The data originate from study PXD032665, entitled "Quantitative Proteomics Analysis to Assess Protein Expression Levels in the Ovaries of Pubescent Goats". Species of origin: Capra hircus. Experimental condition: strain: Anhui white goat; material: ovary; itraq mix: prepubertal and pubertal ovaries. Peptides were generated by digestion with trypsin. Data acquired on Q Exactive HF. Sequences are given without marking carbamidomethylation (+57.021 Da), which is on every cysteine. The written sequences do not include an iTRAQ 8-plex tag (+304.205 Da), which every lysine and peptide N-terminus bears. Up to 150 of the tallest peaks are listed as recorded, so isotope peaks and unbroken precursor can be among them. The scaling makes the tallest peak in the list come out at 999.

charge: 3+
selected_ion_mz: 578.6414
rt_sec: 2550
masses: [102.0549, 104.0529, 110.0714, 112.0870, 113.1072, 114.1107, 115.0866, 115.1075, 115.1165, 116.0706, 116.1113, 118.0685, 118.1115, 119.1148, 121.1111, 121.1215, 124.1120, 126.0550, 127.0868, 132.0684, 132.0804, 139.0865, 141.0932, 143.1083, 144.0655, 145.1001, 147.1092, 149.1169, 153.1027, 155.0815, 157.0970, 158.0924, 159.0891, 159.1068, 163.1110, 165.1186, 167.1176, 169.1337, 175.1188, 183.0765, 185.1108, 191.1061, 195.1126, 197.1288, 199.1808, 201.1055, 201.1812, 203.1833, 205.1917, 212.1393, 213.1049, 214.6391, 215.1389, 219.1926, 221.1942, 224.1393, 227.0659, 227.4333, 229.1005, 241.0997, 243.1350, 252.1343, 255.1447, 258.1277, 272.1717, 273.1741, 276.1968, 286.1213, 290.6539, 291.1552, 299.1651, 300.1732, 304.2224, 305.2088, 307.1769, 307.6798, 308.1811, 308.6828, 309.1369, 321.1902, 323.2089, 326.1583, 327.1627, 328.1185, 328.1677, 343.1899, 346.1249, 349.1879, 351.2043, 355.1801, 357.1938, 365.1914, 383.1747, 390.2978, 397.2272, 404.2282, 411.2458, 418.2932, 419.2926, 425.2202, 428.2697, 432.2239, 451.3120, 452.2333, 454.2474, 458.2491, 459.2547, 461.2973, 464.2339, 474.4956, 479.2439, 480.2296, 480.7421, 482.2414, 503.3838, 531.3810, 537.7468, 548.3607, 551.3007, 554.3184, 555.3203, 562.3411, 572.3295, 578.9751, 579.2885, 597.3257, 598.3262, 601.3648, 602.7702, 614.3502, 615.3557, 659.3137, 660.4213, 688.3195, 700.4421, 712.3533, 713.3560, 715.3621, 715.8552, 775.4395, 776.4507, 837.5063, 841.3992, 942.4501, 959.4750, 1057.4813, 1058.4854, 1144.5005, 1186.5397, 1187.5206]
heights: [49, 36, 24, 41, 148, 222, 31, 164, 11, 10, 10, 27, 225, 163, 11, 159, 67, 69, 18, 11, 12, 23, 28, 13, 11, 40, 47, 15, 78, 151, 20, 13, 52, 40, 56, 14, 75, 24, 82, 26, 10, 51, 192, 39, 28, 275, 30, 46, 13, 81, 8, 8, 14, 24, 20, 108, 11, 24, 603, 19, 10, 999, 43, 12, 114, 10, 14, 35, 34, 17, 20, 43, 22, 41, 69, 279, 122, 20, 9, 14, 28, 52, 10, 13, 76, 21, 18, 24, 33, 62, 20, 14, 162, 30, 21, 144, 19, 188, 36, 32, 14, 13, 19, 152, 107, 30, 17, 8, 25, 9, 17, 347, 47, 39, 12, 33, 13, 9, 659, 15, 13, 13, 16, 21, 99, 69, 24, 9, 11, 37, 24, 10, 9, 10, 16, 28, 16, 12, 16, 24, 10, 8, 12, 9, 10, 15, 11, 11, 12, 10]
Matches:
1. LIEDTEDWRPR - 99%
Modified residues: only the fixed ones | Formula: C69[13C]7H120N21[15N]O24 | Calculated mass: 1732.9051 Da | Matched intensity: 33% | Bonds covered: 9 of 10 | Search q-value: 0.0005 | From protein: PDZ and LIM domain 5 (PDLIM5, A0A452DY60) | Residues: 270-280 | Taxon: Capra hircus | Order taken from the database: T5-E6
Ions assigned:
102.0549	immonium E
112.0870	immonium R-NH3
113.1072	reporter
114.1107	reporter
115.1075	reporter
115.1165	reporter
116.1113	reporter
118.1115	reporter
119.1148	reporter
121.1111	reporter
121.1215	reporter
158.0924	y1-NH3
159.0891	immonium W
175.1188	y1
214.6391	y3 2+
255.1447	y2-NH3
272.1717	y2
273.1741	y2 M+1
299.1651	y4-NH3 2+
305.2088	intact tag
307.6798	y4 2+
308.1811	y4 2+ M+1
308.6828	y4 2+ M+2
346.1249	internal-EDT
365.1914	y5 2+
390.2978	a1
411.2458	y3-NH3
418.2932	b1
419.2926	b1 M+1
428.2697	y3
480.2296	y7 2+
503.3838	a2
531.3810	b2
537.7468	y8 2+
597.3257	y4-NH3
598.3262	y4-NH3 M+1
614.3502	y4
615.3557	y4 M+1
660.4213	b3
712.3533	y5-NH3
713.3560	y5-NH3 M+1
775.4395	b4
841.3992	y6-NH3
942.4501	y7-NH3
959.4750	y7
1057.4813	y8-NH3
1058.4854	y8-NH3 M+1